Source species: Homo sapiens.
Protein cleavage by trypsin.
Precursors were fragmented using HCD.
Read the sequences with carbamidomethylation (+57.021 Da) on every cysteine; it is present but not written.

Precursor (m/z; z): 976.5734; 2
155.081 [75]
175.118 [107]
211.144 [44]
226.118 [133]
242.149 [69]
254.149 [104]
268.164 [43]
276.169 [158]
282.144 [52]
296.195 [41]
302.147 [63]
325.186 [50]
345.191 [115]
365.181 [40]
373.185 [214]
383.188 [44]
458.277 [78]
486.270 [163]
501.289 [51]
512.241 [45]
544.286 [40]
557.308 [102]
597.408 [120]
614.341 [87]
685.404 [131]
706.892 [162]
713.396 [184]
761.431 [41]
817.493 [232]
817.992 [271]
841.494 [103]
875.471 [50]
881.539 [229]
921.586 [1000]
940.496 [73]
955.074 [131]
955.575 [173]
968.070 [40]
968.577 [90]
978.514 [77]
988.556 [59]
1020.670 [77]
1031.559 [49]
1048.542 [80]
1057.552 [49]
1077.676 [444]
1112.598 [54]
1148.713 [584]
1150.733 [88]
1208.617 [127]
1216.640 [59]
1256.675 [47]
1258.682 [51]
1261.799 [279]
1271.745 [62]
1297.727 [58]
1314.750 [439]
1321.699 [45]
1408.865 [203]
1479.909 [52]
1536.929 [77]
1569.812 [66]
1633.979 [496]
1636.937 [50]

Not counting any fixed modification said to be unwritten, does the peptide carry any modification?
Yes. To be listed: carbamylation on the N-terminus.

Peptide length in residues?
A total of 18 residues.

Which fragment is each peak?
155.081 [int PG], 175.118 [y1], 226.118 [int QP], 242.149 [int IAG], 254.149 [int GVP], 296.195 [int VPV], 302.147 [b2-NH3], 325.186 [int PVQ], 373.185 [int PGAF], 486.270 [int PGAFI], 544.286 [b5], 557.308 [int PGAFIA], 597.408 [y5], 614.341 [b12++], 817.493 [y16++], 817.992 [y16++ 13C], 875.471 [b8], 881.539 [y17++], 921.586 [y8], 968.070 [parent-NH3++], 968.577 [parent-NH3++ 13C], 1031.559 [b10], 1077.676 [y10], 1148.713 [y11], 1261.799 [y12], 1408.865 [y13], 1479.909 [y14], 1536.929 [y15], 1633.979 [y16]

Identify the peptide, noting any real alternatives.
[Carbamyl]-FKPGAFIAGVPVQPVLIR (prob. 99%)